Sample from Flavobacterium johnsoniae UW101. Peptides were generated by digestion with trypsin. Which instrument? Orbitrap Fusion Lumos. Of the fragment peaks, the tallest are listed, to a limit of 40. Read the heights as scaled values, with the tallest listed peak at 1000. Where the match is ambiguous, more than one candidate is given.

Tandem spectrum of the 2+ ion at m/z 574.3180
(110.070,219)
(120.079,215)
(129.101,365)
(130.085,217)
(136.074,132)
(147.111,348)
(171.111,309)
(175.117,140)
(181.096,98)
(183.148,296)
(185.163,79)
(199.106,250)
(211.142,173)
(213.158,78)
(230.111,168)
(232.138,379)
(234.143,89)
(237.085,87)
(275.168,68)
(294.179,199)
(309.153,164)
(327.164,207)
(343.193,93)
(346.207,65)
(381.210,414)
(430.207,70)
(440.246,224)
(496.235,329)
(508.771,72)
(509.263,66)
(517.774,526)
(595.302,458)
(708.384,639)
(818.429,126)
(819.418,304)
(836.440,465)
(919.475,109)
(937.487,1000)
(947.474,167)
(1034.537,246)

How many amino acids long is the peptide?
10 residues in total.

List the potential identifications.
LPTQLVDSFK, probability 0.99

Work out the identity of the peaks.
147.111 y1, 294.179 y2, 381.210 y3, 496.235 y4, 595.302 y5, 708.384 y6, 836.440 y7, 937.487 y8, 1034.537 y9, 517.774 y9++, 211.142 b2, 440.246 b4, 129.101 y1-H2O, 130.085 y1-NH3, 818.429 y7-H2O, 819.418 y7-NH3, 919.475 y8-H2O, 508.771 y9-H2O++, 509.263 y9-NH3++, 183.148 a2, 171.111 int. PT-CO, 181.096 int. PT-H2O, 185.163 int. LV-CO, 199.106 int. PT, 213.158 int. LV, 230.111 int. TQ, 309.153 int. PTQ-H2O, 327.164 int. PTQ, 343.193 int. TQL, 120.079 immonium F

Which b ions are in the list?
b2 and b4.

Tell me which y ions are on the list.
y1, y2, y3, y4, y5, y6, y7, y8 and y9.

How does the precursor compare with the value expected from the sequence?
The error is -6.1 ppm relative to the theoretical m/z of 574.3215.

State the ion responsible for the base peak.
m/z 937.487 is identified as y8, representing the last 8 residues (TQLVDSFK), charge 1+.